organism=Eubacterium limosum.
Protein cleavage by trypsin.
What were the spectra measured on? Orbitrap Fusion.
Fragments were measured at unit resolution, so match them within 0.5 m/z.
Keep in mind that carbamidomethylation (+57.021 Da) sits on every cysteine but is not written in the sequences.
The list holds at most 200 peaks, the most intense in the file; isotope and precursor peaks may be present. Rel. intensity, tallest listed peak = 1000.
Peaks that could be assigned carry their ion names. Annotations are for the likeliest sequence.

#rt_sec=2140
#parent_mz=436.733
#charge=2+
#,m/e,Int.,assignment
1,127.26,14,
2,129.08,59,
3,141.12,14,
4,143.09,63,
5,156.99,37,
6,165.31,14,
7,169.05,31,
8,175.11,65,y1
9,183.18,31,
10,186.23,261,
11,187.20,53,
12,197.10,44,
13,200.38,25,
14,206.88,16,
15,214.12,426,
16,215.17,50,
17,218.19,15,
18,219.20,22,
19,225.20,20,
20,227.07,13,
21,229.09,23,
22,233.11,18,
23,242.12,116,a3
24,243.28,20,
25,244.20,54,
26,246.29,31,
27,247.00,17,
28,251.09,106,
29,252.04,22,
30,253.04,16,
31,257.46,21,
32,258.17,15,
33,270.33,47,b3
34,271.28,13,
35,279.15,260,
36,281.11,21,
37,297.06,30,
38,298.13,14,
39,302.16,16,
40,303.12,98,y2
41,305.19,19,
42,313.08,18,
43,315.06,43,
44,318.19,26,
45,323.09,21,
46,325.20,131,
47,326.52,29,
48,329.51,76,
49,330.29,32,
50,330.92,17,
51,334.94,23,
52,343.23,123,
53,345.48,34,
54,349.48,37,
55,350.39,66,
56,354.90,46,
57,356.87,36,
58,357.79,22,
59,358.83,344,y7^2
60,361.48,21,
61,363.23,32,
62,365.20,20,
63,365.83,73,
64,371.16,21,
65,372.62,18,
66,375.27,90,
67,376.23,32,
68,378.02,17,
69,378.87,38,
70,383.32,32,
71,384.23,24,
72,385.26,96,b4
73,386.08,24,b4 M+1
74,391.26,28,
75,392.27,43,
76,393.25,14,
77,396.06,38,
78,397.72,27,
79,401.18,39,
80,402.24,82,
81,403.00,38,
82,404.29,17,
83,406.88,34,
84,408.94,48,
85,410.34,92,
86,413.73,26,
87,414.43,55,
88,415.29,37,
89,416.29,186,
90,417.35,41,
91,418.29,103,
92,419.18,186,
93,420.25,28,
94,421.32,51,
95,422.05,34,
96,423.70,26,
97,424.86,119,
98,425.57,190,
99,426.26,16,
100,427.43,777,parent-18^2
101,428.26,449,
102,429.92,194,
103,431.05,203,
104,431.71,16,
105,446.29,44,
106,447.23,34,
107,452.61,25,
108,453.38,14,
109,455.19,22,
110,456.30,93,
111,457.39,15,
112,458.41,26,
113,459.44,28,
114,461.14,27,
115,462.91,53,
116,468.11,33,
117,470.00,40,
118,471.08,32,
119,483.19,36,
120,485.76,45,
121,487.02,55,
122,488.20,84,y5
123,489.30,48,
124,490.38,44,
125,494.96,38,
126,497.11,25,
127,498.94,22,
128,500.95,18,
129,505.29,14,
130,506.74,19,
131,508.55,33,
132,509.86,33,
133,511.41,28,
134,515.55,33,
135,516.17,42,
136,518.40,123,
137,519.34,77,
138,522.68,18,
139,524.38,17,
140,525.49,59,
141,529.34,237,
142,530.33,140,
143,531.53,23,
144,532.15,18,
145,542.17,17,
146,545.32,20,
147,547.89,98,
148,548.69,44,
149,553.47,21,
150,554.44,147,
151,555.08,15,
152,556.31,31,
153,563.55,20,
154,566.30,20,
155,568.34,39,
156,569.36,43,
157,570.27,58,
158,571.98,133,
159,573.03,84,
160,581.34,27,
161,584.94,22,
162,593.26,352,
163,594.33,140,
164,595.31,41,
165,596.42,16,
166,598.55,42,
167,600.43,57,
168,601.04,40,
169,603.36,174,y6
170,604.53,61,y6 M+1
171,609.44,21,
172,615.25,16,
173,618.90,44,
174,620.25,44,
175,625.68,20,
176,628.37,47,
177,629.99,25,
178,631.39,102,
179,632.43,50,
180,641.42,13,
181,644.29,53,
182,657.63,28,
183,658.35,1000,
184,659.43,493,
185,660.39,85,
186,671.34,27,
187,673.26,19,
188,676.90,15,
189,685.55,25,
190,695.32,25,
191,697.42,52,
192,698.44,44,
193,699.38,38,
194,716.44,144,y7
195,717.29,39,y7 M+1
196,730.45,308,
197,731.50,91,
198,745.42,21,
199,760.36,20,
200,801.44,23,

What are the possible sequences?
GVLDGGAQR
Confidence: secure, 98%
Lower-ranked matches: none found

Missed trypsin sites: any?
No site was missed.

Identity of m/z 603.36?
What appears at m/z 603.36 is y6, namely the last 6 residues (DGGAQR), charge 1+.

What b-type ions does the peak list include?
b3 and b4.

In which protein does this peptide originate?
Glyceraldehyde-3-phosphate dehydrogenase (gap, A0AAC9QQJ1), residues 228 to 236.